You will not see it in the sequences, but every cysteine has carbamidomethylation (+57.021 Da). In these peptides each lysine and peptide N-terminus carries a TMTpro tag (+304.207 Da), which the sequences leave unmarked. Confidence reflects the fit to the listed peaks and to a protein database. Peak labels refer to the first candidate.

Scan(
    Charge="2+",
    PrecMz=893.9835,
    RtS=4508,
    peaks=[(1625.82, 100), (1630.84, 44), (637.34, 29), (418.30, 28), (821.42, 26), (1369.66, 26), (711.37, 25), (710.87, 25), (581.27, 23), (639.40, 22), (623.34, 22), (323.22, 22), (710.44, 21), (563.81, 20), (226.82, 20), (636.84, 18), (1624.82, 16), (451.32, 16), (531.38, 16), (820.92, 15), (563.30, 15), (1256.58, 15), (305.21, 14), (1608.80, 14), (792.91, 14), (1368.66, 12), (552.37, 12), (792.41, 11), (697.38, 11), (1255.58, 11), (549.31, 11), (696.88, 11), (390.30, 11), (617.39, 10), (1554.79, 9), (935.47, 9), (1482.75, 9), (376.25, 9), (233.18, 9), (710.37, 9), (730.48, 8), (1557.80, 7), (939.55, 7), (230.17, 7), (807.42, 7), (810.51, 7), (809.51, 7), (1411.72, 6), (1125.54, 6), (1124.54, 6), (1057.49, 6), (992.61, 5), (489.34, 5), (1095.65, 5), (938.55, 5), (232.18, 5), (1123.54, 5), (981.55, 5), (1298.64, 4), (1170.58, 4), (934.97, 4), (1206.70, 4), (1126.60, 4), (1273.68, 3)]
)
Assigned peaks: 581.27 is y4, 1057.49 is y8, 1170.58 is y9, 1298.64 is y10, 1411.72 is y11, 376.25 is b1, 489.34 is b2, 617.39 is b3, 730.48 is b4, 992.61 is b6, 1206.70 is b8, 305.21 is tag ion
Peptide: ALQIYVVDQYDR
Certainty: probable
Molecular formula: C75[13C]7H128N18[15N]2O24 | Monoisotopic mass: 1785.9586 Da | Precursor mass error: -3.4 ppm | Intensity explained: 11% | Bonds covered: 6 of 11 | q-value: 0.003 | Protein: Putative hydrolase (Bd0407, Q6MQQ3) | Protein's organism: Bdellovibrio bacteriovorus | Order not fixed by the main ion series: Y5-V6, V7-D8, Q9-R12

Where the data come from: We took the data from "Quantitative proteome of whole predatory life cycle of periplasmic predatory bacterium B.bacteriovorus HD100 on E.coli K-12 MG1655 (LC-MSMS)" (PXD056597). Organism of origin: Bdellovibrio bacteriovorus HD100. Digestion of the proteins employed trypsin. The instrument used was Orbitrap Fusion Lumos.